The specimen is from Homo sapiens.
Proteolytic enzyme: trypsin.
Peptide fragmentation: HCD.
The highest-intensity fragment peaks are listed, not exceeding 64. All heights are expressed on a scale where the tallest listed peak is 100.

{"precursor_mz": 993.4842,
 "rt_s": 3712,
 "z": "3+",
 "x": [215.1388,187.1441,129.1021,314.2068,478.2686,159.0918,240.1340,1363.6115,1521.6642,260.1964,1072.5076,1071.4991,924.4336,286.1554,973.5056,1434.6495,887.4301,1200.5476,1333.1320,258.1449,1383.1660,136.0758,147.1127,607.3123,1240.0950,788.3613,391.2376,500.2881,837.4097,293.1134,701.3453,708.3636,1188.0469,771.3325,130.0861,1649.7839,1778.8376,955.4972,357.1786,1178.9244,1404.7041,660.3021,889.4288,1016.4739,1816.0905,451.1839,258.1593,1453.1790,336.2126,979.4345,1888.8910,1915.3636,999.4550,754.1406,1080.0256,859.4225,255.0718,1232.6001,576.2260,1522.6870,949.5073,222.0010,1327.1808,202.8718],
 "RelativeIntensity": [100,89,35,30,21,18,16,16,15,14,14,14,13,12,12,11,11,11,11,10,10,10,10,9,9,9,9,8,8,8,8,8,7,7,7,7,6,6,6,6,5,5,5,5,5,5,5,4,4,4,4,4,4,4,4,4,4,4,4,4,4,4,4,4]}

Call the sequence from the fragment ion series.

With a charge of 3+, the precursor at m/z 993.4842 amounts to 2977.431 Da as a neutral molecule.

y-ion ladder, read starting at the C-terminus, from H2O plus a proton (19.018):
y1 147.1127: +128.0949 = K
y2 260.1964: +113.0837 = L/I
y3 391.2376: +131.0412 = M
y4 478.2686: +87.0310 = S
y5 607.3123: +129.0437 = E
y6 708.3636: +101.0513 = T
y7 837.4097: +129.0461 = E
y8 924.4336: +87.0239 = S
y9 1071.4991: +147.0655 = F
y10 1200.5476: +129.0485 = E
y11 1363.6115: +163.0639 = Y
y12 1434.6495: +71.0380 = A
y13 1521.6642: +87.0147 = S
Spacing between the final y ion and MH+: 1456.77 = a gap that this step does not resolve

b series, read from the N-terminus, beginning at a proton (1.007):
b2 215.1388: +214.1315 = a gap that may be L/I + T (this step gives no order)
b3 314.2068: +99.0680 = V
b4 500.2881: +186.0813 = W
b ion 973.5056: +473.2175 = a gap that this step does not resolve

Joining the ladders at b 973.5056 and y 1521.6642: 484.28 = a gap that this step does not resolve

So far the sequence reads [214.1315 Da]VW[473.2175 Da][484.28 Da]SAYEFSETESMLK, with masses in place of the unread parts. Leu and Ile weigh the same, so both are written L.

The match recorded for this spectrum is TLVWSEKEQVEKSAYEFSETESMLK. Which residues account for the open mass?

Gap 214.1315 -> TL (214.132)
Gap 473.2175 -> SEKE (473.212)
Gap 484.28 -> QVEK (484.265)
The peptide's calculated mass is 2977.427 Da.

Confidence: very strong, 99%
Fragment matches:
* 215.1388 = b2
* 187.1441 = a2
* 129.1021 = y1-H2O
* 314.2068 = b3
* 478.2686 = y4
* 159.0918 = Imm-W
* 240.1340 = internal EK-H2O
* 1363.6115 = y11
* 1521.6642 = y13
* 260.1964 = y2
* 1072.5076 = y9 M+1
* 1071.4991 = y9
* 924.4336 = y8
* 286.1554 = internal VW
* 973.5056 = b8
* 1434.6495 = y12
* 1200.5476 = y10
* 1333.1320 = y22^2
* 258.1449 = internal EK
* 136.0758 = Imm-Y
* 147.1127 = y1
* 607.3123 = y5
* 1240.0950 = y21^2
* 391.2376 = y3
* 500.2881 = b4
* 837.4097 = y7
* 293.1134 = internal YE
* 708.3636 = y6
* 1188.0469 = y20-NH3^2
* 130.0861 = y1-NH3
* 1649.7839 = y14
* 1778.8376 = y15
* 955.4972 = b8-H2O
* 357.1786 = internal EQV
* 451.1839 = internal SAYE
* 258.1593 = internal VW-CO